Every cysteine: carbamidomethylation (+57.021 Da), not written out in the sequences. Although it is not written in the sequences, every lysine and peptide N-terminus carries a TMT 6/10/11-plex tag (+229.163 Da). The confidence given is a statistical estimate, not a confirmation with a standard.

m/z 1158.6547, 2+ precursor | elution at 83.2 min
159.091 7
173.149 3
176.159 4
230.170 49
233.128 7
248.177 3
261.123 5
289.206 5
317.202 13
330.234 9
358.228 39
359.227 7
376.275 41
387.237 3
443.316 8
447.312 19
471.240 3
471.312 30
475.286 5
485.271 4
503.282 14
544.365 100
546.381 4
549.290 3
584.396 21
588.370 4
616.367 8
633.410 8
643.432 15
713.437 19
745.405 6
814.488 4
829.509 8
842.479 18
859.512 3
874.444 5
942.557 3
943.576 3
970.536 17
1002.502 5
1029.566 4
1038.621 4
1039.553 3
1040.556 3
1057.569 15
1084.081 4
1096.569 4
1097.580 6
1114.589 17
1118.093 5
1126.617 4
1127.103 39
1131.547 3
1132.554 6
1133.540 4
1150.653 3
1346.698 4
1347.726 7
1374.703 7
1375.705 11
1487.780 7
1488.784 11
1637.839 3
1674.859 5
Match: QIIEEQSGPYIWVPAK - 99%
Formula: C103[13C]8H172N22[15N]2O29
Precursor error: +0.7 ppm
Matched intensity: 69%
From protein: Disks large homolog 1 (Dlg1, Q811D0)
Position in protein: 887-902
Neutral mass: 2315.295 Da
Fragment ions: 159.091 is imm W, 230.170 is intact tag, 233.128 is int. PY-28, 261.123 is int. PY, 330.234 is a1, 358.228 is b1, 376.275 is y1, 443.316 is a2, 447.312 is y2, 471.312 is b2, 544.365 is y3, 584.396 is b3, 643.432 is y4, 713.437 is b4, 814.488 is a5, 829.509 is y5, 842.479 is b5, 970.536 is b6, 1039.553 is b7-18, 1040.556 is b7-18 iso1, 1057.569 is b7, 1114.589 is b8, 1374.703 is b10, 1375.705 is b10 iso1, 1487.780 is b11, 1488.784 is b11 iso1

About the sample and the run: Species in the dataset: Homo sapiens and Mus musculus. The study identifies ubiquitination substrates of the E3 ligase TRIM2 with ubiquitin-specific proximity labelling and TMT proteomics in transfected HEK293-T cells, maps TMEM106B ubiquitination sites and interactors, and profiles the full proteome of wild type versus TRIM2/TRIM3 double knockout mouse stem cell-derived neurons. Experimental condition: method: TMT isobaric labelling, high pH reversed-phase fractionation, nanoLC-MS/MS DDA; fraction: fraction 3. enzyme=trypsin. Fragmentation | HCD.